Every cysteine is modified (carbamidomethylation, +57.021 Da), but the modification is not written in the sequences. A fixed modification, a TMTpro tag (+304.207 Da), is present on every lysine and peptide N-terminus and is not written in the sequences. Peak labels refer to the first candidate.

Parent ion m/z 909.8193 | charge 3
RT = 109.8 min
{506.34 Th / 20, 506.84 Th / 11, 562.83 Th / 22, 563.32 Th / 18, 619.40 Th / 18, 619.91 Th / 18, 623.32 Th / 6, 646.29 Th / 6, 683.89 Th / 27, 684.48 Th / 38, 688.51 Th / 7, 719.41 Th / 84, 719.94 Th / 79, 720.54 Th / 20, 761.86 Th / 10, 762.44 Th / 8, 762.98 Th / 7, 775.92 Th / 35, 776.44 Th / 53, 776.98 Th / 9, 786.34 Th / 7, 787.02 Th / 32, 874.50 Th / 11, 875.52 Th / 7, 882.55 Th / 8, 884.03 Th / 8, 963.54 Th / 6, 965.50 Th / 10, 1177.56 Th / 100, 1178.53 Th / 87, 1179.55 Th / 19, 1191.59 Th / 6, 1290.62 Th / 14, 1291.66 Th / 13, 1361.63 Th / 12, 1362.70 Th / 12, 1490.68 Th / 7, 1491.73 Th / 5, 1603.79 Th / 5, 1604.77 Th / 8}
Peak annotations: 506.34 (b(6)^2) | 562.83 (b(7)^2) | 619.40 (b(8)^2) | 683.89 (b(9)^2) | 688.51 (b(4)) | 719.41 (b(10)^2) | 776.44 (b(11)^2) | 874.50 (b(5)) | 875.52 (b(5)+i) | 965.50 (y(9)) | 1177.56 (y(11)) | 1178.53 (y(11)+i) | 1191.59 (b(19)^2) | 1290.62 (y(12)) | 1291.66 (y(12)+i) | 1361.63 (y(13)) | 1362.70 (y(13)+i) | 1490.68 (y(14)) | 1491.73 (y(14)+i) | 1603.79 (y(15))
Match: AAQIWHLIEALPDGFDTVVGDR
Probability correct: 99%
Lower-ranked matches: none
Chemical formula: C118[13C]7H192N30[15N]2O36
Calculated mass: 2726.4353 Da
Cleavages seen: 10 of 21
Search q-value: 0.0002
Source protein: Lipid A export ATP-binding/permease protein MsbA (KY5_7445, A0A291QLW9)
Protein positions: 501-522

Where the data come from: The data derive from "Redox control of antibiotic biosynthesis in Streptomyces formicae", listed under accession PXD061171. The biological source of the sample is Streptomyces formicae. Recorded for this sample: material: whole-cell biomass; medium: SFM agar; time: 5 days growth. Digestion was done with trypsin. Spectra were acquired by CID fragmentation; the instrument was Orbitrap Eclipse. Low-resolution MS/MS; allow 0.5 m/z on fragment masses.